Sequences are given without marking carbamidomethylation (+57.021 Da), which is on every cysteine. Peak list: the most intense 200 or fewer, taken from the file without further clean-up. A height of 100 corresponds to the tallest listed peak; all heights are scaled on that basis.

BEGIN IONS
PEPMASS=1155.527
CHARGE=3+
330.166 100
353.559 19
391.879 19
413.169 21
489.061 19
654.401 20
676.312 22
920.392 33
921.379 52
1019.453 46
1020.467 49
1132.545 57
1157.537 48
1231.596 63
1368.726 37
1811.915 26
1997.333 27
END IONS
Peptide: SLEVTGTDSFDPTDYLDYDVVIVDESHNYR - 0.60
Fragment matches:
  676.31 y5
  920.39 y7
  1019.45 y8
  1132.55 y9
  1231.60 y10
  330.17 b3

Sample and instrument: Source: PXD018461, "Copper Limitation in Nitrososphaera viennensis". The sample material stems from Nitrososphaera viennensis EN76. Proteolytic enzyme: trypsin. Instrument of acquisition: Q Exactive Plus. Fragment m/z values are singly charged equivalents where a charge could be assigned, and as recorded otherwise.